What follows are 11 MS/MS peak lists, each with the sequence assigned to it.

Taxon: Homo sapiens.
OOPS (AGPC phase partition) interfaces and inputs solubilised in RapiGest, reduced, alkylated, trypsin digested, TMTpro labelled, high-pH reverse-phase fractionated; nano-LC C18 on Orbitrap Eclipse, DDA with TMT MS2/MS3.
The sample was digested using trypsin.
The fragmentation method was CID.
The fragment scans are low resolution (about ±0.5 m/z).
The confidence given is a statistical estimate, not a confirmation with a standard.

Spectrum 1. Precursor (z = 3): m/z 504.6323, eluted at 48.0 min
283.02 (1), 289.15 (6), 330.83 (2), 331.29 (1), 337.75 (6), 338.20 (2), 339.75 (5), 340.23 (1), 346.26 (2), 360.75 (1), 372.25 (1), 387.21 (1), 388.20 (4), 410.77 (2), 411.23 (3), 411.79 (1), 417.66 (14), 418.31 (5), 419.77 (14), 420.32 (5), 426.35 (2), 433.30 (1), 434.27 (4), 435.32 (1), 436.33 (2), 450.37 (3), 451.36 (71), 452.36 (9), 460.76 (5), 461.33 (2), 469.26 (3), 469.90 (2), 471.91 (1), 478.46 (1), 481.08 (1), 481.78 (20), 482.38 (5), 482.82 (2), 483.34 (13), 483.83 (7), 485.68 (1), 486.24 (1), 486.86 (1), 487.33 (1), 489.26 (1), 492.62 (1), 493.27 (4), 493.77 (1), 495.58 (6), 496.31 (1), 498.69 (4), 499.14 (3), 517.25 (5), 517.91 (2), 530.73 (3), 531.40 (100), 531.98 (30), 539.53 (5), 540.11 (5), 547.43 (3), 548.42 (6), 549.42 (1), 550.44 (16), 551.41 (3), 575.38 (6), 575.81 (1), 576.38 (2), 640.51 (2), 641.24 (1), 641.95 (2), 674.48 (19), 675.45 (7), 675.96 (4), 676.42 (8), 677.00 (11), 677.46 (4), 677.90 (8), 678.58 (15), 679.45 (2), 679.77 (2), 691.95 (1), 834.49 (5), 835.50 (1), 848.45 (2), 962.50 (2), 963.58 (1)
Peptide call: (tmtpro)-QAAVC(cam)QVK(tmtpro) (very strong, 99%)
PTMs: a TMTpro tag on the N-terminus, carbamidomethylation on C5 and a TMTpro tag on K8; Theoretical neutral mass: 1510.8787 Da; Intensity explained: 58%
Assignments:
  531.40 b7++
  451.36 y1
  481.78 b6++
  674.48 b4
  550.44 y2
  678.58 y3
  417.66 b5++
  419.77 y4++
  452.36 y1 isotope
  675.45 b4 isotope
  337.75 b4++
  575.38 b3
  834.49 b5
  339.75 y3++
  551.41 y2 isotope
  547.43 a3
  679.45 y3 isotope
  835.50 b5 isotope

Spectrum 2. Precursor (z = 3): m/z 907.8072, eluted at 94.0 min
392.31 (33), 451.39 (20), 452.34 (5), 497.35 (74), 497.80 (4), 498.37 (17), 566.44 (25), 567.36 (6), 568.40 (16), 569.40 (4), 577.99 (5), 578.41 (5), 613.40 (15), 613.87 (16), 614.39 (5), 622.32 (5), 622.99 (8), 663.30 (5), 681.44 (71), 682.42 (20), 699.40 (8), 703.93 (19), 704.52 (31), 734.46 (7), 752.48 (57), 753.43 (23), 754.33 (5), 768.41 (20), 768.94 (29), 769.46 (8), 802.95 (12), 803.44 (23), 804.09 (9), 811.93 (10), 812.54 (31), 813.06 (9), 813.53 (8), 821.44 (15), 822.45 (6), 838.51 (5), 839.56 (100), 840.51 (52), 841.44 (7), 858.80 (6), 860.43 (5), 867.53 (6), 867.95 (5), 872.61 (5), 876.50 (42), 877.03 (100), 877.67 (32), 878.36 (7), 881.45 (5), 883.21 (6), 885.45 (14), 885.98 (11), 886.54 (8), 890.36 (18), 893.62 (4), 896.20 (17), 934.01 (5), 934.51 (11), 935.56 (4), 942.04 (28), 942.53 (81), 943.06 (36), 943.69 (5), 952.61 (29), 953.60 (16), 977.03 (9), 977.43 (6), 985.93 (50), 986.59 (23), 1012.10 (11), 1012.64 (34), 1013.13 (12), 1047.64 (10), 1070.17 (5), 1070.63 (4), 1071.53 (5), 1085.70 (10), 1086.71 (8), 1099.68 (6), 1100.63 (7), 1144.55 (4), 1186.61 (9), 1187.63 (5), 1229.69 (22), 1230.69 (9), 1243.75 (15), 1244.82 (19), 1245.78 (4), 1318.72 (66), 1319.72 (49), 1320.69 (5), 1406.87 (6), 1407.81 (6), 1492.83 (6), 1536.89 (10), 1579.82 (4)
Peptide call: (tmtpro)-SPPLIGSESAYESFLSADDK(tmtpro) (very strong, 99%)
PTMs: a TMTpro tag on the N-terminus and a TMTpro tag on K20; Theoretical neutral mass: 2720.4042 Da; Intensity explained: 47%
Assignments:
  839.56 y5
  681.44 y3
  752.48 y4
  840.51 y5 isotope
  985.93 b16++
  876.50 b14-H2O++
  392.31 b1
  812.54 b5
  952.61 y6
  942.04 b15++
  566.44 y2
  753.43 y4 isotope
  682.42 y3 isotope
  451.39 y1
  768.41 b12++
  703.93 b11++
  568.40 b3-H2O
  953.60 y6 isotope
  821.44 y5-H2O
  1243.75 b10
  613.40 b10-H2O++
  885.45 b14++
  802.95 b13-H2O++
  1012.10 y16++ or b17-H2O++
  934.51 y6-H2O
  1085.70 b8
  811.93 b13++
  1186.61 y8
  1086.71 b8 isotope
  699.40 b4
  734.46 y4-H2O
  1099.68 y7
  1407.81 b11 isotope
  567.36 y2 isotope
  1406.87 b11
  1187.63 y8 isotope
  452.34 y1 isotope
  622.32 b10++
  569.40 b3-H2O isotope

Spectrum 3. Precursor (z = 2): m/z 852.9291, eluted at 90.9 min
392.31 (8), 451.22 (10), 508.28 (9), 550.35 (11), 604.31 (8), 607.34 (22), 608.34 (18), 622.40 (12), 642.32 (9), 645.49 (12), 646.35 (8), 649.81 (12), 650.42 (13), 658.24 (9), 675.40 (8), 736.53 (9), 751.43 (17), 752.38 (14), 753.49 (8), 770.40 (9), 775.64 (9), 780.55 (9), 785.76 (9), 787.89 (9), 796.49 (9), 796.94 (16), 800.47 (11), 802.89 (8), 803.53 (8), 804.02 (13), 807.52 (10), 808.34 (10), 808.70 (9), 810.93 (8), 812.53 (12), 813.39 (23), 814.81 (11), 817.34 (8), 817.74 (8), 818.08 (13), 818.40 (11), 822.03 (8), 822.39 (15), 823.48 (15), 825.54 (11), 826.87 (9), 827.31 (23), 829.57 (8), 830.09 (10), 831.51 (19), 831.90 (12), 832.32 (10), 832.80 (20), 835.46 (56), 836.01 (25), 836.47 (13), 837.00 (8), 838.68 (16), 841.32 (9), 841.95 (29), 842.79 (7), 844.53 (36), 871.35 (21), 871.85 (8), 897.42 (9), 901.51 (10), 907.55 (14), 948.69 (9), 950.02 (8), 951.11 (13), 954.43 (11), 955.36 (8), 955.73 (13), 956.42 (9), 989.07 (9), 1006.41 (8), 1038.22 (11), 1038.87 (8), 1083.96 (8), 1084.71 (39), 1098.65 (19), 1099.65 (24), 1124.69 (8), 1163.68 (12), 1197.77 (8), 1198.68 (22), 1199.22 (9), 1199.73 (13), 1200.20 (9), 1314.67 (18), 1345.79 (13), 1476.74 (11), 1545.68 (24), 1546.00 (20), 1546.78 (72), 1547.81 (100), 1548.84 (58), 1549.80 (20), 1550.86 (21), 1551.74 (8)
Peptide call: (tmtpro)-STEEAFEVFWR (strong, 90%)
PTMs: a TMTpro tag on the N-terminus; Theoretical neutral mass: 1703.8480 Da; Intensity explained: 10%
Assignments:
  607.34 y4
  1098.65 b7
  751.43 b4
  822.39 b5
  622.40 b3
  954.43 y7
  508.28 y3
  736.53 y5
  392.31 b1
  955.36 y7 isotope
  604.31 b3-H2O
  1197.77 b8

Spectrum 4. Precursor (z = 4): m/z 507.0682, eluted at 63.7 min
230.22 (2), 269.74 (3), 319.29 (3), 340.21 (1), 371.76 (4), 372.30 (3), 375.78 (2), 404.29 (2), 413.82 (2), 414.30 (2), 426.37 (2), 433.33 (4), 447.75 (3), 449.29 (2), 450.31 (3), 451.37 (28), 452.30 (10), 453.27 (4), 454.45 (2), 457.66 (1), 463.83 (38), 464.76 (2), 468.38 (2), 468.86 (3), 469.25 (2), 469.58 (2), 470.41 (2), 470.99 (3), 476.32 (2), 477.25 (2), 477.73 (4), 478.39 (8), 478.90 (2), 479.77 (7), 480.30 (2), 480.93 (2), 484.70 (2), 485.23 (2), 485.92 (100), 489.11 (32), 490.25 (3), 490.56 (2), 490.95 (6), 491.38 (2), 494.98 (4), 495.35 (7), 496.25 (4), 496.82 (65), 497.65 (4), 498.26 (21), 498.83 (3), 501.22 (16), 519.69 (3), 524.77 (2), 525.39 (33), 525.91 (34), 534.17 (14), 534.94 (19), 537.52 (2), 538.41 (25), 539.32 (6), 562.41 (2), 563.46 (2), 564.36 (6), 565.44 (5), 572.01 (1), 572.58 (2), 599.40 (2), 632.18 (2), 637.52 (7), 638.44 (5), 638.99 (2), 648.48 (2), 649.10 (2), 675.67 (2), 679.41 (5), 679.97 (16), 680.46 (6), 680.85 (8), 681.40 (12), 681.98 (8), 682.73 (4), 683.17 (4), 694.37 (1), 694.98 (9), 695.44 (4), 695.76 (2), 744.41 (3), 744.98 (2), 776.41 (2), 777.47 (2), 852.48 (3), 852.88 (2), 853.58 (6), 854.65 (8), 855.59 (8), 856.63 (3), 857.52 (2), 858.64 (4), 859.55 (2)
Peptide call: (tmtpro)-QPSK(tmtpro)PEIVSK(tmtpro) (very strong, 99%)
PTMs: a TMTpro tag on the N-terminus, a TMTpro tag on K4 and a TMTpro tag on K10; Theoretical neutral mass: 2024.2452 Da; Intensity explained: 20%
Assignments:
  525.39 b4++
  489.11 y6++
  451.37 y1
  538.41 y2
  452.30 y1 isotope
  694.98 b7++
  637.52 y3
  539.32 y2 isotope

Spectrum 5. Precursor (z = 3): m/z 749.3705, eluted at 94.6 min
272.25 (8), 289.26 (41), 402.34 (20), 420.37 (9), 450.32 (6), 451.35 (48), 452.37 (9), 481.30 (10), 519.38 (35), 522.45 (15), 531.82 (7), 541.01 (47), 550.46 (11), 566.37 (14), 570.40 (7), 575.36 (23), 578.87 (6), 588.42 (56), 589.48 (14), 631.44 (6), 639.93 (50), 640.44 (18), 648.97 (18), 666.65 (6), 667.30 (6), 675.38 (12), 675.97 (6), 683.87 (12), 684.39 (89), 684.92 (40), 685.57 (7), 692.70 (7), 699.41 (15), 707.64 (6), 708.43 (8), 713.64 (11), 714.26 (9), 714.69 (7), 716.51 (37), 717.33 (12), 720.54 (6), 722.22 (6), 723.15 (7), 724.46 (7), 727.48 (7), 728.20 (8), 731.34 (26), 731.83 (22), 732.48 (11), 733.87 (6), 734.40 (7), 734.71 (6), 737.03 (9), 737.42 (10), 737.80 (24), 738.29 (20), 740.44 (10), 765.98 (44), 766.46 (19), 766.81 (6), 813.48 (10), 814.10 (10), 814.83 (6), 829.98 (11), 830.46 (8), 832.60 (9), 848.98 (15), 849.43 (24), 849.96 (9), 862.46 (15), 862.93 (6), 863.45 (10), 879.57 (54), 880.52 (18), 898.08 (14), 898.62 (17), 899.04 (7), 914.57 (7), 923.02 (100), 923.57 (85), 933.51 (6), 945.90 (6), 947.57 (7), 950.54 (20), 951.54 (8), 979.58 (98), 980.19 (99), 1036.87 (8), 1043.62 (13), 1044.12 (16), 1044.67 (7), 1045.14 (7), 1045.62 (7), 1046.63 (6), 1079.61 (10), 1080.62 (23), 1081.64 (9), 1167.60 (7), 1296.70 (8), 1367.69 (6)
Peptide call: (tmtpro)-DVPESFTSEAYQWLNR (very strong, 99%)
PTMs: a TMTpro tag on the N-terminus; Theoretical neutral mass: 2245.0976 Da; Intensity explained: 47%
Assignments:
  923.02 b13++
  979.58 b6 or b14++
  684.39 b10++
  588.42 y4
  879.57 y6
  639.93 b9-H2O++
  765.98 b11++
  289.26 y2
  716.51 y5
  519.38 b2
  1080.62 b7
  402.34 y3
  950.54 y7
  880.52 y6 isotope
  648.97 b9++
  862.46 y6-NH3
  589.48 y4 isotope
  717.33 y5 isotope
  675.38 b10-H2O++
  829.98 b12++
  1079.61 y8
  420.37 b1
  832.60 b5
  1081.64 b7 isotope
  1036.87 b15++
  951.54 y7 isotope
  272.25 y2-NH3
  1296.70 b9
  570.40 y4-H2O
  1167.60 b8
  727.48 b4-H2O
  1367.69 b10
  933.51 y7-NH3

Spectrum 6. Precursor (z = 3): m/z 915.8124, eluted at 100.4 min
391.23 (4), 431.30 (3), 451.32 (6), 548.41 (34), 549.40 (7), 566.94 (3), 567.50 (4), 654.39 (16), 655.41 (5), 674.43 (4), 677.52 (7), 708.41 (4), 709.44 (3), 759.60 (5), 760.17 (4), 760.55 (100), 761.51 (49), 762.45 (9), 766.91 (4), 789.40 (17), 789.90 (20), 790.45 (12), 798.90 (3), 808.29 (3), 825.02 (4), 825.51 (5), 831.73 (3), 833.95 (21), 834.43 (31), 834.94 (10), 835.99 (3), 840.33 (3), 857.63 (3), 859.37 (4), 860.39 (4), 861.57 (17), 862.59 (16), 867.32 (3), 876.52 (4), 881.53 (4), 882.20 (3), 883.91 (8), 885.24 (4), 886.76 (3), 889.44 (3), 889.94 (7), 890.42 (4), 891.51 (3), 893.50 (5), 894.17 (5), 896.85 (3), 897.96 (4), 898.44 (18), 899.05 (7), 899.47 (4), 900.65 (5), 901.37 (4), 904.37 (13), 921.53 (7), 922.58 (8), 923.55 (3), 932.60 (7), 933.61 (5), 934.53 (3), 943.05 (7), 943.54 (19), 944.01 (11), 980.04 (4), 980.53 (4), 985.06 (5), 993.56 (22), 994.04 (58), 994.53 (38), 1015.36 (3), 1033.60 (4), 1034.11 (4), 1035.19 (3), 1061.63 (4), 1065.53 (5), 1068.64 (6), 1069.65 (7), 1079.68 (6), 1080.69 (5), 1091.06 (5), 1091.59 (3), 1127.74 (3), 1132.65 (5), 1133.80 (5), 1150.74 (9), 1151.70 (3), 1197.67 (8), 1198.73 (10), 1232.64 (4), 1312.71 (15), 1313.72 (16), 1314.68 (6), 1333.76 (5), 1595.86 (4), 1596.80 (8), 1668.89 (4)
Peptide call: (tmtpro)-DFSPGLFEDPSVAFATPDPK(tmtpro) (very strong, 99%)
PTMs: a TMTpro tag on the N-terminus and a TMTpro tag on K20; Theoretical neutral mass: 2744.4194 Da; Intensity explained: 45%
Assignments:
  760.55 y4
  761.51 y4 isotope
  548.41 y2
  993.56 b16++
  833.95 b13++
  898.44 b14-H2O++
  861.57 y5
  789.40 b12-H2O++
  654.39 b3
  1312.71 b9
  904.37 y14-H2O++ or y14-NH3++
  1150.74 y8
  1197.67 b8
  932.60 y6
  943.05 b15++
  921.53 b6
  1068.64 b7
  451.32 y1
  1079.68 y7
  655.41 b3 isotope
  1080.69 y7 isotope
  933.61 y6 isotope
  1132.65 y8-H2O
  1061.63 y7-H2O
  1595.86 b12
  567.50 b2
  1151.70 y8 isotope

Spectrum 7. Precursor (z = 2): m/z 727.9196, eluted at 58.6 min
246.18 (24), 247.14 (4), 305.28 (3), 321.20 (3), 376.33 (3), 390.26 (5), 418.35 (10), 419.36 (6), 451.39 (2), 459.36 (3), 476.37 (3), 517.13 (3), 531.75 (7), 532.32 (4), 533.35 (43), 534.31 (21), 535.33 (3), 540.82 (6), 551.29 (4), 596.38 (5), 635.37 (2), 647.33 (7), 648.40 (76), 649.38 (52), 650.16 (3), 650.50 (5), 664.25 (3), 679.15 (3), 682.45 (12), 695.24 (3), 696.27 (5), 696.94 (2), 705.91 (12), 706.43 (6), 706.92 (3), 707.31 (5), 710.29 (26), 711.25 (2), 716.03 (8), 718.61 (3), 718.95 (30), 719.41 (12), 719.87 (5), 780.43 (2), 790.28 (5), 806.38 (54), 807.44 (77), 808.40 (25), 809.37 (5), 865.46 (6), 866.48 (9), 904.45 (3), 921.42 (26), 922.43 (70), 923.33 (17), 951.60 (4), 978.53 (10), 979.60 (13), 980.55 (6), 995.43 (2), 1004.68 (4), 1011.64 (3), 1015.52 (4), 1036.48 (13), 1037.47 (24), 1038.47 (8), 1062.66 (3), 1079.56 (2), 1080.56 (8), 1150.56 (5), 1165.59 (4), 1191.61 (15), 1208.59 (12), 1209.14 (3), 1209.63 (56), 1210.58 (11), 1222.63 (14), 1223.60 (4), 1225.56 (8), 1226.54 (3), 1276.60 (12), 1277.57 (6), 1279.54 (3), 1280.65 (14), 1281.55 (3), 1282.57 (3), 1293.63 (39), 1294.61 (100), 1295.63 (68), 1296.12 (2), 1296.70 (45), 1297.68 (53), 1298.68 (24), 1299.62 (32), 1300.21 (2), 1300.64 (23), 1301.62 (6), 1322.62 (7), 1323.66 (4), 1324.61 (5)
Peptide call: (tmtpro)-LNYLDILMR (strong, 90%)
PTMs: a TMTpro tag on the N-terminus; Theoretical neutral mass: 1453.8288 Da; Intensity explained: 9%
Assignments:
  718.95 p-H2O++
  1037.47 y8
  1280.65 b8
  1036.48 b6
  418.35 b1
  1038.47 y8 isotope
  647.33 y5
  390.26 a1
  790.28 b4-H2O
  1281.55 b8 isotope
  695.24 b3

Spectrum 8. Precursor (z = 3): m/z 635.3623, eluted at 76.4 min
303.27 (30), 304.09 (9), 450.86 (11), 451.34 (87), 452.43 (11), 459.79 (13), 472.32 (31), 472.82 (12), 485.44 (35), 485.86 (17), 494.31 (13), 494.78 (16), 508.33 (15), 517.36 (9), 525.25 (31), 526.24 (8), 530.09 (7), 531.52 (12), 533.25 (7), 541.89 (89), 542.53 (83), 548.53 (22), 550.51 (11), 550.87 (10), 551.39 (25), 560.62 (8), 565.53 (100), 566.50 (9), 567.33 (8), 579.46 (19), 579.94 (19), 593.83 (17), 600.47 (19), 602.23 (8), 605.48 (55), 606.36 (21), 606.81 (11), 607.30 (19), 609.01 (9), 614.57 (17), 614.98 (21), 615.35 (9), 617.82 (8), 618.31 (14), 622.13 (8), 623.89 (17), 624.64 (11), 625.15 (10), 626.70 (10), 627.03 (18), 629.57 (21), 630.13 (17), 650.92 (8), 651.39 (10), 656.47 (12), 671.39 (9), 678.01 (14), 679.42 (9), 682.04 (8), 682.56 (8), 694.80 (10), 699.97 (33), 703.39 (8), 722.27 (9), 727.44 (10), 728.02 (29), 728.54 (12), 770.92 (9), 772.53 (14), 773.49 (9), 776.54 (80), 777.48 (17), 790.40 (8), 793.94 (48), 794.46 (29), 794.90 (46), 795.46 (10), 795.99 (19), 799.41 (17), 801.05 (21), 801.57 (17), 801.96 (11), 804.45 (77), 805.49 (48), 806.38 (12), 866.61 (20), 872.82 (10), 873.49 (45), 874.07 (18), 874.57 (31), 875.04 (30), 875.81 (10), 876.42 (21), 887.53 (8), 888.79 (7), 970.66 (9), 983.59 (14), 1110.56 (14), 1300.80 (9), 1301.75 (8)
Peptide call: (tmtpro)-LLLQQSIGETNVER (strong, 90%)
PTMs: a TMTpro tag on the N-terminus; Theoretical neutral mass: 1903.0699 Da; Intensity explained: 16%
Assignments:
  541.89 b7-H2O++
  804.45 y7
  805.49 y7 isotope
  629.57 p-H2O+++
  801.05 b12++
  579.46 b8++
  618.31 y5
  772.53 b4
  531.52 b2
  550.87 b7++
  517.36 y4

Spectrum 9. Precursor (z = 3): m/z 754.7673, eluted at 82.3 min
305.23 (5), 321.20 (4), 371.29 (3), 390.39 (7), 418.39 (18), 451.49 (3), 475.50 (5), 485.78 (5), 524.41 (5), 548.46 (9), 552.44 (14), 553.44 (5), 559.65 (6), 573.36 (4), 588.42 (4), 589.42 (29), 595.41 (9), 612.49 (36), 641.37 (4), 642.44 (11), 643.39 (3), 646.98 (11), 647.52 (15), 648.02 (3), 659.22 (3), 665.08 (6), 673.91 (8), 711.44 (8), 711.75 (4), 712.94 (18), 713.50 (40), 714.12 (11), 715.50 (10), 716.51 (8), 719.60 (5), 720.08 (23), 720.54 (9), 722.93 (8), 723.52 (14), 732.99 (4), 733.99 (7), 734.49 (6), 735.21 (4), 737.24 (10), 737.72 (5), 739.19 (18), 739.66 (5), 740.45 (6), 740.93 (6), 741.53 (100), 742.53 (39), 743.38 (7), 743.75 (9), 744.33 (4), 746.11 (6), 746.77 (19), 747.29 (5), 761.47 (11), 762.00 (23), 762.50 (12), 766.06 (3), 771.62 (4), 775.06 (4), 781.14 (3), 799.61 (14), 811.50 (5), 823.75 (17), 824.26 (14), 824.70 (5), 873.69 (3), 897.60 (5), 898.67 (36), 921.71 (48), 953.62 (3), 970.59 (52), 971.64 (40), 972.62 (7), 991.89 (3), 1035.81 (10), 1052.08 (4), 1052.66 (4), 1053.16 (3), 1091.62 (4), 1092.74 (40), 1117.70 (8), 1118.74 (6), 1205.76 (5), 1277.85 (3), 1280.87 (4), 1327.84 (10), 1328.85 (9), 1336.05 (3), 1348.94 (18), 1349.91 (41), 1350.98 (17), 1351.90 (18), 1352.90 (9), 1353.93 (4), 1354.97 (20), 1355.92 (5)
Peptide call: (tmtpro)-LSHVPPPLFPSAPATLASR (very strong, 99%)
PTMs: a TMTpro tag on the N-terminus; Theoretical neutral mass: 2261.2857 Da; Intensity explained: 33%
Assignments:
  741.53 b4
  970.59 y10
  971.64 y10 isotope
  742.53 b4 isotope
  418.39 b1
  712.94 y14++
  739.19 b11++
  723.52 b4-H2O
  646.98 b9++
  761.47 y15++
  642.44 b3
  1035.81 b18-H2O++
  715.50 y7
  1327.84 y13
  1328.85 y13 isotope
  1117.70 y11
  390.39 a1
  1118.74 y11 isotope
  485.78 y10++
  643.39 b3 isotope

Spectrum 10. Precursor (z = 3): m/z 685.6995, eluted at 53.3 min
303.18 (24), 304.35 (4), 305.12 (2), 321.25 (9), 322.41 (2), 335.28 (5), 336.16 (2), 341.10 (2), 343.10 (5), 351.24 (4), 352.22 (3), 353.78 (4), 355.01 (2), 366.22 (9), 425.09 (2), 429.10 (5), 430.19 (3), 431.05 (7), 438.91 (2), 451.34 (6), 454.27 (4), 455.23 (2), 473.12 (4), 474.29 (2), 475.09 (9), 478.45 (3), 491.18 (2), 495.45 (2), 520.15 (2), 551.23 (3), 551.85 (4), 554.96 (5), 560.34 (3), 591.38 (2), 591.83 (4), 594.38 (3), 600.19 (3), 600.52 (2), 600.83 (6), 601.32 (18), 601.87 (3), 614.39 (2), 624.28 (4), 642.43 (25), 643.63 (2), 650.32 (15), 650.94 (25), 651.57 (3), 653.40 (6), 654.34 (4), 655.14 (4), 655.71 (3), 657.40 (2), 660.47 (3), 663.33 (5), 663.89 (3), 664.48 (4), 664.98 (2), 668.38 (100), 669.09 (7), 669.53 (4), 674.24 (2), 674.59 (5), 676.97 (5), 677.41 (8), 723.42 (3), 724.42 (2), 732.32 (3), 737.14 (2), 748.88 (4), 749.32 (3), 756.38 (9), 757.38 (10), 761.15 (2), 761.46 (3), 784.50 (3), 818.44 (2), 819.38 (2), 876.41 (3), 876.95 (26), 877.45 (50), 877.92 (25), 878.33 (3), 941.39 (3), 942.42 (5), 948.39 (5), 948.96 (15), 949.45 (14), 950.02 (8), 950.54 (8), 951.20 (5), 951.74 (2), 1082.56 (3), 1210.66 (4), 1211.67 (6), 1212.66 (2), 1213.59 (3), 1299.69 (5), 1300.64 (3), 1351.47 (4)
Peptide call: (tmtpro)-DRDGQPQVVPVAADQR (very strong, 98%)
PTMs: a TMTpro tag on the N-terminus; Theoretical neutral mass: 2054.0830 Da; Intensity explained: 21%
Assignments:
  877.45 b14++
  303.18 y2
  601.32 b8++
  650.32 b9++
  756.38 y7
  663.33 a3
  1299.69 b9
  1300.64 b9 isotope
  1082.56 y10
  560.34 y5
  876.41 b5
  818.44 y15++

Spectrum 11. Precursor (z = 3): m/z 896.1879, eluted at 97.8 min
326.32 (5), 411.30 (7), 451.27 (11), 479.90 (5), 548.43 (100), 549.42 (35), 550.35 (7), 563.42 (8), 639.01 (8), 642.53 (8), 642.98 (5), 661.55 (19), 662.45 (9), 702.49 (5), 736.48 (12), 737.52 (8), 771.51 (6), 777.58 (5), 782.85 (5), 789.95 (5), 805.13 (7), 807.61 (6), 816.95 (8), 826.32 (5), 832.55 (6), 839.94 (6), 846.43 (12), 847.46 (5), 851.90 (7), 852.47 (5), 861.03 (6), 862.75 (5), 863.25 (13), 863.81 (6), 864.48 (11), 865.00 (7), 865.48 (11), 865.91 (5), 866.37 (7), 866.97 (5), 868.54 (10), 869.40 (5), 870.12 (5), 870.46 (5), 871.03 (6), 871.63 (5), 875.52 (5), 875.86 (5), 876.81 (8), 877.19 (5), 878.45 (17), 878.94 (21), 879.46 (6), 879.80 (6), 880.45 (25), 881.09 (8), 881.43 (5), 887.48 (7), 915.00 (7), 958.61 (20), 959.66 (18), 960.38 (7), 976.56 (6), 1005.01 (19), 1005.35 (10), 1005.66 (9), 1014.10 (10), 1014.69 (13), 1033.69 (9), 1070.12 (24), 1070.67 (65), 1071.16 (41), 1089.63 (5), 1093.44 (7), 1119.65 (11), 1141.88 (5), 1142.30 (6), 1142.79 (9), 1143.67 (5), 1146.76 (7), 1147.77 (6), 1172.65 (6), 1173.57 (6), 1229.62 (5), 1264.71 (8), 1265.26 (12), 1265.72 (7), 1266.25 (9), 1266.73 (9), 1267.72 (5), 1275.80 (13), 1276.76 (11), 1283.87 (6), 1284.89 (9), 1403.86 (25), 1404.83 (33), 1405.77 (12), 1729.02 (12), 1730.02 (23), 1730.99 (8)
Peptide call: (tmtpro)-ITSEGQILEQPLDPSLIPK(tmtpro) (very strong, 99%)
PTMs: a TMTpro tag on the N-terminus and a TMTpro tag on K19; Theoretical neutral mass: 2685.5450 Da; Intensity explained: 32%
Assignments:
  548.43 y2
  549.42 y2 isotope
  1403.86 b10
  1070.12 b17++
  958.61 y6
  661.55 y3
  1275.80 b9
  1729.02 b13
  1276.76 b9 isotope
  451.27 y1
  662.45 y3 isotope
  1005.66 a7
  1033.69 b7
  642.53 y9++
  1146.76 b8
  865.00 b13++
  807.61 b12++
  1283.87 y9
  1147.77 b8 isotope
  976.56 y15++
  702.49 b10++
  479.90 y6++